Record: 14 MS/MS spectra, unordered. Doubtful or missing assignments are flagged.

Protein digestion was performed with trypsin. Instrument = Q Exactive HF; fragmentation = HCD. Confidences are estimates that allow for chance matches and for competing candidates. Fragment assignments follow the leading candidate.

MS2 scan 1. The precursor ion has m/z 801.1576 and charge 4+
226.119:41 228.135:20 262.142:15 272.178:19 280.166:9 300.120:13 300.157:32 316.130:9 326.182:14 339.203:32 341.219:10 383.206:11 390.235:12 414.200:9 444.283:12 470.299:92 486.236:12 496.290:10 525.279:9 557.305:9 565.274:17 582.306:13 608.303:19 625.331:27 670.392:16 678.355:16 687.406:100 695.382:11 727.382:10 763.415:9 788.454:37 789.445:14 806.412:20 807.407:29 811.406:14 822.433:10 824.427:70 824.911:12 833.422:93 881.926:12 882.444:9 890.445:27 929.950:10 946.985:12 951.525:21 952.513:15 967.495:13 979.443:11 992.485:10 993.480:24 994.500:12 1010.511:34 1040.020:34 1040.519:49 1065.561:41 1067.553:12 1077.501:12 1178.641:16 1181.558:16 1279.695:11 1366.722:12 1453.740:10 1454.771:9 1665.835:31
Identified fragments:
262.142 → y2
390.235 → y3
687.406 → y6
788.454 → y7
951.525 → y8
1065.561 → y9
1178.641 → y10
1279.695 → y11
1366.722 → y12
727.382 → y13(2+)
1665.835 → y15
833.422 → y15(2+)
890.445 → y16(2+)
946.985 → y17(2+)
1040.020 → y19(2+)
525.279 → b5
582.306 → b6
695.382 → b7
824.427 → b8
1010.511 → b9
824.911 → y15-NH3(2+)
881.926 → y16-NH3(2+)
565.274 → b6-NH3
678.355 → b7-NH3
806.412 → b8-H2O
807.407 → b8-NH3
993.480 → b9-NH3
226.119 → int(APG)
228.135 → int(IN)
300.120 → int(PDS)
300.157 → int(GLE)
316.130 → int(EW)
326.182 → int(PGK(carb))
383.206 → int(PGK(carb)G)
414.200 → int(GEIN)
486.236 → int(GLEW)
496.290 → int(PGK(carb)GL)
625.331 → int(PGK(carb)GLE)
1040.519 → y19(2+) M+1
Call: QAPGK(carb)GLEWIGEINPDSSTINYTPSLKDK
Probability: 60%
Other contenders: (carb)-QAPGKGLEWIGEINPDSSTINYTPSLKDK, probability 25%
These differ only in where the modification sits.

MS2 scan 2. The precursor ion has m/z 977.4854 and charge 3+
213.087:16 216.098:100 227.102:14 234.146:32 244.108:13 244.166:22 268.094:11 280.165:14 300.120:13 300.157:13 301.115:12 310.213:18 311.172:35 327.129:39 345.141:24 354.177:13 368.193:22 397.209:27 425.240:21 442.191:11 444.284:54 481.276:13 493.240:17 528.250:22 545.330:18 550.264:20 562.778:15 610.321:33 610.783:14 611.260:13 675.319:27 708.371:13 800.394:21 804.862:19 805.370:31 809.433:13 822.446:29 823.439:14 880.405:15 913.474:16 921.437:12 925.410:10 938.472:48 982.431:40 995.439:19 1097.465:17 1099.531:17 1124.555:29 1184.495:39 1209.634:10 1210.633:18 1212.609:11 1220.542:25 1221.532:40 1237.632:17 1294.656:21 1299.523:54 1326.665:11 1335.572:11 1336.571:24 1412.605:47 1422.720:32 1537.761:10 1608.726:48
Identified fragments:
244.166 → y2
809.433 → b7
938.472 → b8
1124.555 → b9
562.778 → b9(2+)
1237.632 → b10
1294.656 → b11
921.437 → b8-NH3
610.321 → b10-H2O(2+)
1209.634 → a10
1210.633 → a10 M+1
Call: QRPEQGLEWIGLIDPENGNKMYDPK with an M+3 precursor
Probability: 55%
Other contenders: QRPEQGLEWIGWIDPESGDVIYDPK with an M+3 precursor, probability 5%
More than one sequence is compatible with the scan.

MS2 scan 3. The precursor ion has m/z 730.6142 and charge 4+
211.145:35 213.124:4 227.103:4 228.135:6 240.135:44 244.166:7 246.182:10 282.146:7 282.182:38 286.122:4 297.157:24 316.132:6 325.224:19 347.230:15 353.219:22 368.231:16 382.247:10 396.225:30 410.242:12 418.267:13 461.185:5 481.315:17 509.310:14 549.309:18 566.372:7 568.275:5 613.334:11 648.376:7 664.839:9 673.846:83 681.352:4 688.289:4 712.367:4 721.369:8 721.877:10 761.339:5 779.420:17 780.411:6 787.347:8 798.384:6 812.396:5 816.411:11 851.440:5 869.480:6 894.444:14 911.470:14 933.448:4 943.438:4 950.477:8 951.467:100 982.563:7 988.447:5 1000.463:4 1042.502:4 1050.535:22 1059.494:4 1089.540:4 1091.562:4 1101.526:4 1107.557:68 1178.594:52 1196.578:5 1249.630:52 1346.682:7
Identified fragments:
244.166 → y2
613.334 → y6
869.480 → y8
982.563 → y9
779.420 → y13(2+)
911.470 → y15(2+)
812.396 → b8
1089.540 → y19-NH3(2+)
Call: SSQSVVHSN(deam)GNTYLEWFLQKPGQSPK
Probability: 30%
Other contenders: SSQSVVHSNGN(deam)TYLEWFLQKPGQSPK, probability 10%; SSQSVVHSNGNTYLEWFLQKPGQSPK with an M+1 precursor, probability 5%
The extra dalton could be deamidation or an isotope peak.

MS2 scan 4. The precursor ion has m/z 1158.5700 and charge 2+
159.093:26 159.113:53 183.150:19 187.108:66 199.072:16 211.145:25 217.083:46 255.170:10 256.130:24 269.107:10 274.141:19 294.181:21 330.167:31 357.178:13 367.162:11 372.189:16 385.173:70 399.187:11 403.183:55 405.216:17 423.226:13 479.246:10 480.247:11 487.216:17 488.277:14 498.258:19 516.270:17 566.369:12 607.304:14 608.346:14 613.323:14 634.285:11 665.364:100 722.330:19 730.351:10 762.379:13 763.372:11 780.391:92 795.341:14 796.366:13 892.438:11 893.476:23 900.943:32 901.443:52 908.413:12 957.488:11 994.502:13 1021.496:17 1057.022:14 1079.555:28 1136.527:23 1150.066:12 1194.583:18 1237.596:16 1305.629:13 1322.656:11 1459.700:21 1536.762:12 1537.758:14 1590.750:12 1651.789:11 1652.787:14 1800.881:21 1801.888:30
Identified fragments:
294.181 → y2
423.226 → y3
780.391 → y6
893.476 → y7
1079.555 → y8
1194.583 → y9
1322.656 → y10
1459.700 → y11
730.351 → y11(2+)
1590.750 → y12
1800.881 → y14
900.943 → y14(2+)
957.488 → y15(2+)
187.108 → b2
274.141 → b3
403.183 → b4
516.270 → b5
613.323 → b6
994.502 → b9
1237.596 → b11
1536.762 → b13
405.216 → y3-H2O
762.379 → y6-H2O
763.372 → y6-NH3
1305.629 → y10-NH3
892.438 → y14-NH3(2+)
1057.022 → y17-NH3(2+)
256.130 → b3-H2O
385.173 → b4-H2O
498.258 → b5-H2O
159.113 → a2
488.277 → a5
1150.066 → precursor-NH3(2+)
183.150 → int(LP-CO)
199.072 → int(SE-H2O)
211.145 → int(LP)
217.083 → int(SE)
269.107 → int(MH)
330.167 → int(SEL)
479.246 → int(PIMH)
487.216 → int(NGK(cm)E)
607.304 → int(PIMHQ)
722.330 → int(PIMHQD)
159.093 → immonium W
901.443 → y14(2+) M+1
1537.758 → b13 M+1
1801.888 → y14 M+1
Call: SVSELPIMHQDWLNGK(cm)EFK
Probability: 55%

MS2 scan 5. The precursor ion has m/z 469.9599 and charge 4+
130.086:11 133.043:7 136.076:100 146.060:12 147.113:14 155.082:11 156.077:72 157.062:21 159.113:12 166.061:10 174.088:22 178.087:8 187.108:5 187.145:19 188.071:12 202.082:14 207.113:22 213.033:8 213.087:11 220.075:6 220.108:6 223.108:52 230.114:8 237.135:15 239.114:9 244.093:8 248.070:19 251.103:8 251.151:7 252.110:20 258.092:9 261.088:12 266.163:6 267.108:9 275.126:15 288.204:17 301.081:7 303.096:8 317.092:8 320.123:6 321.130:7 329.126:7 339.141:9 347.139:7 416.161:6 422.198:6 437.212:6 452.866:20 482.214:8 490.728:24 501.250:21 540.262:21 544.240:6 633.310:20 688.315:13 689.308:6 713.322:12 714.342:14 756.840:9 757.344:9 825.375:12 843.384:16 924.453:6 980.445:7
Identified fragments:
156.077 → y1
544.240 → y4
714.342 → y6
843.384 → y7
422.198 → y7(2+)
980.445 → y8
490.728 → y8(2+)
540.262 → y9(2+)
633.310 → y11(2+)
713.322 → y12(2+)
756.840 → y13(2+)
202.082 → b2
275.126 → y2-H2O
825.375 → y7-H2O
482.214 → y8-NH3(2+)
347.139 → b3-H2O
174.088 → a2
159.113 → int(SV-CO)
187.108 → int(SV)
220.075 → int(SC(cam)-CO)
223.108 → int(SY-CO)
237.135 → int(VH)
239.114 → int(HE-CO)
248.070 → int(SC(cam))
251.103 → int(SY)
251.151 → int(LH)
252.110 → int(HN)
267.108 → int(HE)
437.212 → int(HEGL)
133.043 → immonium C(cam)
136.076 → immonium Y
757.344 → y13(2+) M+1
Call: NSYSC(cam)SVVHEGLHNHH
Probability: 99%

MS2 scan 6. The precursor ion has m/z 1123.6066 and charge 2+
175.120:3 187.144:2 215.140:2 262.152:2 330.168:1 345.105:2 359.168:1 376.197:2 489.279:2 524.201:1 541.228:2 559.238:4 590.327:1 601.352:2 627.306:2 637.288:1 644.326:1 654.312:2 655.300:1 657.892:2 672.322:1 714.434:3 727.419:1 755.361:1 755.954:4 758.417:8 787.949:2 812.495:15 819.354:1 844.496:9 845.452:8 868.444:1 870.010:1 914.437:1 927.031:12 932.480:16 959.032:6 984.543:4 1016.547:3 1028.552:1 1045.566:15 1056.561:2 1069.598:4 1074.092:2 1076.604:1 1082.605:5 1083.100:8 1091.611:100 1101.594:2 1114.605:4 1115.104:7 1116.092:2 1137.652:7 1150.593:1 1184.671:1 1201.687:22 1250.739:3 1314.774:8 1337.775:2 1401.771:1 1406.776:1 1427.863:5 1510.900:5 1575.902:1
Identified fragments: none made
Call: unassigned

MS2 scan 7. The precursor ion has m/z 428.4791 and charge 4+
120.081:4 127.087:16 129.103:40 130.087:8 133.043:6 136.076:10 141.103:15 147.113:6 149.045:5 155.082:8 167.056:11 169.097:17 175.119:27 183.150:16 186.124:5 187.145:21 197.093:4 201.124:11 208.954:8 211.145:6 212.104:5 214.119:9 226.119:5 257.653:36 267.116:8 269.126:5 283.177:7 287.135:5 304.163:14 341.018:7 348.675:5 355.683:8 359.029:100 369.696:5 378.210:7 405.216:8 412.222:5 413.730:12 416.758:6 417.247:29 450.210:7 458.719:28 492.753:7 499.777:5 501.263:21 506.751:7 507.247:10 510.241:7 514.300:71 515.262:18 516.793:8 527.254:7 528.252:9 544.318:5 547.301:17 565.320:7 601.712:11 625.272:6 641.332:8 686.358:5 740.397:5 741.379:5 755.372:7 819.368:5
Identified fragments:
175.119 → y1
304.163 → y2
417.247 → y3
514.300 → y4
257.653 → y4(2+)
458.719 → b7(2+)
515.262 → b8(2+)
287.135 → y2-NH3
450.210 → b7-NH3(2+)
506.751 → b8-NH3(2+)
133.043 → a1
Call: C(cam)K(cam)VNNKDLPAPIER
Probability: 20%
Other contenders: C(cam)KVNNK(cam)DLPAPIER, probability 15%
These differ only in where the modification sits.

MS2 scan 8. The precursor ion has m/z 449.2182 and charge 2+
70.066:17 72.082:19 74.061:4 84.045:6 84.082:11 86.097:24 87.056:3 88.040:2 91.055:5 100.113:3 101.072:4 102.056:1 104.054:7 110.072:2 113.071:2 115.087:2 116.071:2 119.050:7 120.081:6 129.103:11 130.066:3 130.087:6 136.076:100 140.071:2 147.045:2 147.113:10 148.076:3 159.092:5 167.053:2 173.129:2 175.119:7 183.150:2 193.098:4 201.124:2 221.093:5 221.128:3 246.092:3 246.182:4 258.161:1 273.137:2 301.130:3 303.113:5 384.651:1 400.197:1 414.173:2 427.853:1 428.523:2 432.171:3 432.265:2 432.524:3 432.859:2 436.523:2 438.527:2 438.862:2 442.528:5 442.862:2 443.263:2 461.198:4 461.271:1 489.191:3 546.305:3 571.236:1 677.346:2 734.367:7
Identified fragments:
147.113 → y1
246.182 → y2
432.265 → y3
546.305 → y4
677.346 → y5
734.367 → y6
221.093 → b2
129.103 → y1-H2O
130.087 → y1-NH3
193.098 → a2
246.092 → int(MN)
273.137 → int(NW-CO)
301.130 → int(NW)
303.113 → int(GMN)
400.197 → int(NWV)
432.171 → int(MNW)
489.191 → int(GMNW)
72.082 → immonium V
84.082 → immonium K-NH3
87.056 → immonium N
104.054 → immonium M
136.076 → immonium Y
159.092 → immonium W
Call: YGMNWVK
Probability: 95%

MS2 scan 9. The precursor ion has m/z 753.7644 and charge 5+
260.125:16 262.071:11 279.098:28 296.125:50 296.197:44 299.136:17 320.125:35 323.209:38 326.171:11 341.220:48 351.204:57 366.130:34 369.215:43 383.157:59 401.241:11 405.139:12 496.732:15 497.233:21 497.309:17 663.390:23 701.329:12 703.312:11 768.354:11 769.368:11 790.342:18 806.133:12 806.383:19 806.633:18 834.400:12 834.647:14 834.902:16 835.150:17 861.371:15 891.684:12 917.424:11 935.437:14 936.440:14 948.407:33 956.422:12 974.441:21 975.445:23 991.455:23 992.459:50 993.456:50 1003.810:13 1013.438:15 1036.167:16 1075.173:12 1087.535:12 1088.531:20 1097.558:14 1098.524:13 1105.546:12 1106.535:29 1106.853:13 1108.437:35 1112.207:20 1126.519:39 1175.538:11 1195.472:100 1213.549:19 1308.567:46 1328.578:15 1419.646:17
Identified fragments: none made
Call: no reliable match

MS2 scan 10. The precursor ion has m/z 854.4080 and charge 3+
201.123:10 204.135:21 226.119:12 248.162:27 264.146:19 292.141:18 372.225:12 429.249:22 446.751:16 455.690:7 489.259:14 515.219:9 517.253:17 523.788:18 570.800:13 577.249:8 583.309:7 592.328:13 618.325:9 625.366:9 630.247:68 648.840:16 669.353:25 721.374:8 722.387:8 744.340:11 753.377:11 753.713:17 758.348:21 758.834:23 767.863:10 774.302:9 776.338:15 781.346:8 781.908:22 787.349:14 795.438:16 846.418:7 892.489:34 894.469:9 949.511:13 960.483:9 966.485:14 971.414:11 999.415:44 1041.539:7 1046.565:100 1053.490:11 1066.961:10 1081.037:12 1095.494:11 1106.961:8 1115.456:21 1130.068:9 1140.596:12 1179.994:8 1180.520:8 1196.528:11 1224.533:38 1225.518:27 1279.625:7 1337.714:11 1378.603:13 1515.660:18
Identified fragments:
204.135 → y2
795.438 → y9
892.489 → y10
446.751 → y10(2+)
949.511 → y11
1046.565 → y12
523.788 → y12(2+)
1337.714 → y15
669.353 → y15(2+)
781.908 → y18(2+)
894.469 → y21(2+)
966.485 → y23(2+)
515.219 → b5
630.247 → b6
774.302 → b8
999.415 → b11
577.249 → b13(2+)
1224.533 → b14
1378.603 → b16
1515.660 → b17
264.146 → y6-NH3(2+)
583.309 → y13-H2O(2+)
455.690 → b10-H2O(2+)
971.414 → a11
1196.528 → a14
226.119 → int(PGA)
292.141 → int(PGH)
517.253 → int(PGAPGH)
Call: GDRGEN(deam)GSPGAPGAPGHPGPPGPVGPSGK
Probability: 90%

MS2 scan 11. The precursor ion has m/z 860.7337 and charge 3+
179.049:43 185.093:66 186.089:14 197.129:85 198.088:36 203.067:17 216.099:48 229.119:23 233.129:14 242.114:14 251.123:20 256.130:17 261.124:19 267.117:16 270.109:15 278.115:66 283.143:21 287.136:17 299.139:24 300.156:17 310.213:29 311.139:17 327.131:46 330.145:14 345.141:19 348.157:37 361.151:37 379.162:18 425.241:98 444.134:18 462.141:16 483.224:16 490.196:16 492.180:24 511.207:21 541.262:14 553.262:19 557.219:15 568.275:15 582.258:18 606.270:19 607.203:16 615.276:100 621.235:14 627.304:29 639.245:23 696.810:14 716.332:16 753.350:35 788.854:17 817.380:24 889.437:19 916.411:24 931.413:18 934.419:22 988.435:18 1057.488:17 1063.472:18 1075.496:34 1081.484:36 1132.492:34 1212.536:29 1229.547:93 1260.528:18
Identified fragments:
553.262 → y4
716.332 → y5
817.380 → y6
931.413 → y7
988.435 → y8
1132.492 → y10
1229.547 → y11
615.276 → y11(2+)
696.810 → y12(2+)
753.350 → y13(2+)
287.136 → b3
889.437 → b8
1075.496 → b10
606.270 → y11-H2O(2+)
270.109 → b3-NH3
327.131 → b4-NH3
568.275 → b6-H2O
1057.488 → b10-H2O
242.114 → int(PGS)
300.156 → int(GLE)
361.151 → int(NTY-H2O)
379.162 → int(NTY)
Call: TGQGLEW(kyn)IGEIYPGSGNTYYNEK
Probability: 85%

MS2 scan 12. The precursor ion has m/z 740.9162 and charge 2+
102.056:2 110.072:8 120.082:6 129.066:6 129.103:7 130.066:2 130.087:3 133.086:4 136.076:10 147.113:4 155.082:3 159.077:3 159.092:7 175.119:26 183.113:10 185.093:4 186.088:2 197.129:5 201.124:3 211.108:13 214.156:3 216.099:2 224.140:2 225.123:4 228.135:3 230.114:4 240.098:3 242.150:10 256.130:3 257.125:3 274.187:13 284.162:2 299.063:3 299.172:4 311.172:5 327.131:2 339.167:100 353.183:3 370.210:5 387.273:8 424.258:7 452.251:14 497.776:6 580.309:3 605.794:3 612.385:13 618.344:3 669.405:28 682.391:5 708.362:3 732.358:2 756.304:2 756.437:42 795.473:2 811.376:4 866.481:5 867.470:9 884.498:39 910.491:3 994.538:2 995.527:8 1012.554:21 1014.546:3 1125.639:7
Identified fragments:
175.119 → y1
274.187 → y2
387.273 → y3
612.385 → y5
669.405 → y6
756.437 → y7
884.498 → y8
1012.554 → y9
1125.639 → y10
228.135 → b2
370.210 → y7-NH3(2+)
866.481 → y8-H2O
867.470 → y8-NH3
994.538 → y9-H2O
995.527 → y9-NH3
497.776 → y9-H2O(2+)
618.344 → y11-H2O(2+)
211.108 → b2-NH3
339.167 → b3-NH3
452.251 → b4-NH3
580.309 → b5-NH3
708.362 → b6-NH3
155.082 → int(GP)
214.156 → int(QL-CO)
216.099 → int(QS)
242.150 → int(QL)
257.125 → int(QQ)
Call: QVQLQQSGPQLVR
Probability: 99%

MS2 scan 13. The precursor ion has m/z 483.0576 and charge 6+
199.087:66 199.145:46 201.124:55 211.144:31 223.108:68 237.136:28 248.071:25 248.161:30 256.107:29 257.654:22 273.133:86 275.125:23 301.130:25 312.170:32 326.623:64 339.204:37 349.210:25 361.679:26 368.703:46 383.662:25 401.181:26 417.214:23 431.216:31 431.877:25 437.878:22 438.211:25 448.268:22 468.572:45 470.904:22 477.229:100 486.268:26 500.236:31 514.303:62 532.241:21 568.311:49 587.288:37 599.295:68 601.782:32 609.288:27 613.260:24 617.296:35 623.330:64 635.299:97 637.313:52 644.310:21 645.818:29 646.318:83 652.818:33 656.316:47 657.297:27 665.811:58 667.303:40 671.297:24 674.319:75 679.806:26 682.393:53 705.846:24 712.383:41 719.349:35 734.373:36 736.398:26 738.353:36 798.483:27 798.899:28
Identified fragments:
248.161 → y2
349.210 → y3
486.268 → y4
623.330 → y5
312.170 → y5(2+)
738.353 → y6
438.211 → y7(2+)
656.316 → y11(2+)
437.878 → y11(3+)
705.846 → y12(2+)
470.904 → y12(3+)
798.899 → y14(2+)
301.130 → b2
273.133 → a2
Call: NWVERN(deam)SYSC(cam)SVVHEGLHN(deam)HHTTK
Probability: 55%
Other contenders: N(deam)WVERNSYSC(cam)SVVHEGLHN(deam)HHTTK, probability 15%
These differ only in where the modification sits.

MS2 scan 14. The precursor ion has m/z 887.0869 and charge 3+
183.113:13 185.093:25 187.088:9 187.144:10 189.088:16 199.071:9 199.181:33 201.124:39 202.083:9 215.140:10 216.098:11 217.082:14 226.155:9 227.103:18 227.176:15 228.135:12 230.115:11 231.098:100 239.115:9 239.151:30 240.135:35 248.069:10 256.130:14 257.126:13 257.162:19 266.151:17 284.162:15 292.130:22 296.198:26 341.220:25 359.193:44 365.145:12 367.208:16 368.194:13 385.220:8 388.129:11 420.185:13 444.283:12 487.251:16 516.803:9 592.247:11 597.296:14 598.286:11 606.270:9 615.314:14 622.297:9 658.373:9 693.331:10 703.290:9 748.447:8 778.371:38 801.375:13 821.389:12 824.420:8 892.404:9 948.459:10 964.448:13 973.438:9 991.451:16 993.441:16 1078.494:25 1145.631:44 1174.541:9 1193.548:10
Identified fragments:
231.098 → y2
359.193 → y3
487.251 → y4
615.314 → y5
778.371 → y6
964.448 → y7
1078.494 → y8
201.124 → b2
991.451 → b10
597.296 → y5-H2O
598.286 → y5-NH3
183.113 → b2-H2O
296.198 → b3-H2O
973.438 → b10-H2O
1174.541 → b12-NH3
365.145 → int(SNY)
385.220 → int(QQK)
420.185 → int(YQQ)
592.247 → int(NWYQ)
606.270 → int(WYQQ)
Call: VTISC(cam)SASQGISNYLNWYQQKPD
Probability: 90%